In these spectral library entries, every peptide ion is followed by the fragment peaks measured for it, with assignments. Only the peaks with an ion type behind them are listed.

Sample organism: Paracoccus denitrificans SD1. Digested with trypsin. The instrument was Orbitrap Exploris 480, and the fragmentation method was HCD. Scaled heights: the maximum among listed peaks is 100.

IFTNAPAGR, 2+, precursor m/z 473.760
70.066  16 [imm(P)]
74.061  10 [imm(T)]
86.097  100 [imm(L/I)]
87.056  2 [imm(N)]
101.071  4 [int. AG-CO]
112.087  3 [imm(R-NH3)]
120.081  31 [imm(F)]
129.066  1 [int. AG]
157.109  1 [y1-H2O]
158.092  4 [y1-NH3]
175.119  33 [y1]
216.098  4 [int. TN]
233.165  25 [a2]
261.160  9 [b2]
269.123  1 [int. TNA-H2O]
287.135  1 [int. TNA]
303.176  2 [y3]
383.204  2 [y4-NH3]
400.231  17 [y4]
408.213  8 [y8-H2O++]
464.758  3 [precursor-H2O++]
471.267  8 [y5]
568.283  1 [y6-NH3]
585.310  14 [y6]
686.359  30 [y7]
815.416  2 [y8-H2O]
833.434  8 [y8]
Conf.: 0.99

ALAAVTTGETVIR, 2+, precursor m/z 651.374
102.055  1 [imm(E)]
115.087  3 [int. AA-CO]
143.081  5 [int. AA]
143.118  7 [int. AV-CO]
157.134  32 [a2]
159.076  7 [int. TG]
171.113  7 [int. AV]
173.128  1 [int. VT-CO]
175.119  12 [y1]
185.128  54 [b2]
187.072  4 [int. GE]
201.123  4 [int. VT]
242.149  10 [int. AAV]
256.165  60 [b3]
271.175  2 [y2-NH3]
288.202  3 [y2]
299.207  11 [a4]
327.203  41 [b4]
343.197  1 [int. AAVT]
355.233  6 [int. LAAV]
387.272  2 [y3]
398.277  8 [a5]
426.275  5 [b5]
429.735  2 [y8-H2O++]
488.322  6 [y4]
509.309  1 [b6-H2O]
527.319  1 [b6]
550.304  1 [y11-H2O++]
617.367  5 [y5]
674.383  27 [y6]
775.430  30 [y7]
876.478  100 [y8]
975.547  42 [y9]
1046.583  25 [y10]
1117.625  22 [y11]
Conf.: 0.99

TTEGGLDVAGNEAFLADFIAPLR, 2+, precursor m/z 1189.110
175.119  13 [y1]
185.092  7 [b2-H2O]
203.102  3 [b2]
244.093  3 [int. NE]
286.139  6 [int. GLD]
314.134  7 [b3-H2O]
343.161  9 [int. GGLD]
385.255  54 [y3]
428.177  9 [b5-H2O]
446.188  5 [b5]
456.293  54 [y4]
531.278  10 [a6]
541.263  10 [b6-H2O]
559.274  5 [b6]
569.378  13 [y5]
656.289  15 [b7-H2O]
674.299  24 [b7]
716.445  41 [y6]
755.357  15 [b8-H2O]
773.365  10 [b8]
826.397  7 [b9-H2O]
831.474  27 [y7]
844.405  6 [b9]
902.510  40 [y8]
1015.599  32 [y9]
1162.668  35 [y10]
1233.699  40 [y11]
1362.745  25 [y12]
1459.750  3 [y13-NH3]
1476.785  23 [y13]
1516.794  6 [y14-NH3]
1533.806  94 [y14]
1587.823  5 [y15-NH3]
1604.846  100 [y15]
1703.916  31 [y16]
1818.944  35 [y17]
1932.032  5 [y18]
Conf.: 0.99

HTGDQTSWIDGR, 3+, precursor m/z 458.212
101.071  6 [imm(Q)]
110.072  31 [imm(H)]
112.087  3 [imm(R-NH3)]
158.093  7 [y1-NH3]
159.078  3 [int. TG]
159.092  79 [imm(W)]
175.119  18 [y1]
215.114  4 [y2-NH3]
230.629  5 [y4++]
232.140  100 [y2]
239.113  21 [b2]
246.124  10 [int. SW-CO]
270.115  5 [b5++]
274.119  8 [int. SW]
296.135  3 [b3]
301.113  2 [int. GDQ]
311.632  17 [b6-H2O++]
315.155  14 [y5-NH3++]
323.670  3 [y5++]
330.141  8 [y3-NH3]
347.167  52 [y3]
355.149  10 [b7-H2O++]
393.152  6 [b4-H2O]
411.162  25 [b4]
460.251  66 [y4]
511.226  4 [a5]
521.210  6 [b5-H2O]
539.220  29 [b5]
622.257  23 [b6-H2O]
629.308  3 [y5-NH3]
640.266  9 [b6]
646.330  70 [y5]
709.288  18 [b7-H2O]
715.351  3 [y6-H2O]
727.300  11 [b7]
733.361  27 [y6]
885.381  2 [a8]
895.363  3 [b8-H2O]
913.379  3 [b8]
Conf.: 0.99

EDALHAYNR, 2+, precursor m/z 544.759
84.045  11 [imm(E-H2O)]
86.097  57 [imm(L/I)]
102.055  15 [a1]
110.072  94 [imm(H)]
112.087  5 [imm(R-NH3)]
136.077  3 [imm(Y)]
175.119  29 [y1]
181.108  3 [int. HA-CO]
209.103  11 [int. HA]
217.082  5 [a2]
227.066  6 [b2-H2O]
245.077  33 [b2]
251.151  4 [int. LH]
272.134  6 [y2-NH3]
289.162  6 [y2]
298.102  18 [b3-H2O]
316.114  45 [b3]
322.188  4 [int. ALH]
330.664  80 [y5++]
387.207  20 [y6++]
422.725  29 [y7++]
452.225  38 [y3]
480.238  16 [y8++]
523.262  100 [y4]
535.755  44 [precursor-H2O++]
538.262  6 [a5]
548.248  7 [b5-H2O]
566.257  5 [b5]
637.291  5 [b6]
643.290  5 [y5-NH3]
660.321  98 [y5]
773.398  17 [y6]
Conf.: 0.99